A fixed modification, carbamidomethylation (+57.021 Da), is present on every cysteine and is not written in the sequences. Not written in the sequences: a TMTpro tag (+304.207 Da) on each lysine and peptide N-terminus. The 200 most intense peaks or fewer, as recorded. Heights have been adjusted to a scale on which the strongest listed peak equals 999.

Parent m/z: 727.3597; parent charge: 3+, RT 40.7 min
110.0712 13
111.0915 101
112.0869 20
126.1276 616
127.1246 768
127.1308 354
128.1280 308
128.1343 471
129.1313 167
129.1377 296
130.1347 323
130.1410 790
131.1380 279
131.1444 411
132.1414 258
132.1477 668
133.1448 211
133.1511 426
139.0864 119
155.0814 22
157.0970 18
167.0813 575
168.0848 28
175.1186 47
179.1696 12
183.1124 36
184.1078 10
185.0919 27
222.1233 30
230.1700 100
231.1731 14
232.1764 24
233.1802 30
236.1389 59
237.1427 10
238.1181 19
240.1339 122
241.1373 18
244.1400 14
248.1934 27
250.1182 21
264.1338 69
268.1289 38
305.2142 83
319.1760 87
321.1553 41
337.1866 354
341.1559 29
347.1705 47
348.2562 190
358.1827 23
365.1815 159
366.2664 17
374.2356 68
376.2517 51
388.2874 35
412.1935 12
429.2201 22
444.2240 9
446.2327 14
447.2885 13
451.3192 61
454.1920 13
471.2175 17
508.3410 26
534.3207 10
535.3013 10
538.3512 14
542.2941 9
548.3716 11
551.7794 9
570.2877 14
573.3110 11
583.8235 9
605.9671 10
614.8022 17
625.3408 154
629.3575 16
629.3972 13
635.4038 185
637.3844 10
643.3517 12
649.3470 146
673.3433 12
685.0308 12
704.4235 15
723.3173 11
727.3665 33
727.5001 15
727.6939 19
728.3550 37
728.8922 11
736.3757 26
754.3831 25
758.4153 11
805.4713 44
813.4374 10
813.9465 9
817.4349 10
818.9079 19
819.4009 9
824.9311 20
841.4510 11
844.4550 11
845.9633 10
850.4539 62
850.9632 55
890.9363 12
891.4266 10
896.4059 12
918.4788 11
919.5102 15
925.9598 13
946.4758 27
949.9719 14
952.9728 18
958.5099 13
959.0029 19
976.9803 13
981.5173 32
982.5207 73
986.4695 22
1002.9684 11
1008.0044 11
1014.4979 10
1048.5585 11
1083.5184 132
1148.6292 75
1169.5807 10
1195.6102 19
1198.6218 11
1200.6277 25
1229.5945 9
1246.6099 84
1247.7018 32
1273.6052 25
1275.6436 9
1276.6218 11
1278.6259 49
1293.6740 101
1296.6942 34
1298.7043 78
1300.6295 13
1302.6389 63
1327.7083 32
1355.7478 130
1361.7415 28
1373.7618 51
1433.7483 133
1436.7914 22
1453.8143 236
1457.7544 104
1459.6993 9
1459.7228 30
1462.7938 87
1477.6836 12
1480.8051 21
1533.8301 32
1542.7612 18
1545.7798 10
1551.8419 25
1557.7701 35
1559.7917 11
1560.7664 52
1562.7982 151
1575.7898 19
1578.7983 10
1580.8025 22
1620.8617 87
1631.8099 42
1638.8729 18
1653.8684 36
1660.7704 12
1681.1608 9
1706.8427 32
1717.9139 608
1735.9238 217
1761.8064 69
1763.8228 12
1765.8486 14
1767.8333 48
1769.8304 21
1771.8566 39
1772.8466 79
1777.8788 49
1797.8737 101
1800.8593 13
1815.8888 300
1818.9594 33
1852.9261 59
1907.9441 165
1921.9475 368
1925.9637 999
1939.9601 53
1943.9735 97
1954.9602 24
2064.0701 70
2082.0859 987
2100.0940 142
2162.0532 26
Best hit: AASDSCKEPVANS[Phospho]R
P(correct): 90%
Modified residues: phosphorylation on S13 | Chemical formula: C74[13C]14H149N22[15N]4O33PS | Precursor mass error: -0.8 ppm | Explained intensity: 42% | Cleavages seen: 9 of 13 | Species: Rattus norvegicus
Assigned peaks: 175.1186 y1 | 723.3173 y6 | 376.2517 b1 | 447.2885 b2 | 534.3207 b3 | 649.3470 b4 | 736.3757 b5 | 896.4059 b6 | 1457.7544 b8 | 1653.8684 b10 | 244.1400 y2-H3PO4 | 358.1827 y3-H3PO4 | 429.2201 y4-H3PO4 | 625.3408 y6-H3PO4 | 754.3831 y7-H3PO4 | 1433.7483 y10-H3PO4 | 1706.8427 y13-H3PO4 | 348.2562 a1 | 112.0869 R-NH3 immonium | 305.2142 cleaved tag | 126.1276 reporter ion | 127.1246 reporter ion | 127.1308 reporter ion | 128.1280 reporter ion | 128.1343 reporter ion | 129.1313 reporter ion | 129.1377 reporter ion | 130.1347 reporter ion | 130.1410 reporter ion | 131.1380 reporter ion | 131.1444 reporter ion | 132.1414 reporter ion | 132.1477 reporter ion | 133.1448 reporter ion | 133.1511 reporter ion

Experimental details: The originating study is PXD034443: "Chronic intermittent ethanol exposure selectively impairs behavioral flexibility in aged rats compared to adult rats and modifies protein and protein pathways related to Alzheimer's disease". The sample was obtained from Rattus norvegicus. Recorded for this sample: material: hippocampus; time: aged (70 weeks old at start); extract: phosphopeptide enrichment; tmt mix: ethanol gavage and water gavage rats; fraction: 5. Proteins were subjected to digestion with trypsin. Measured on Q Exactive HF.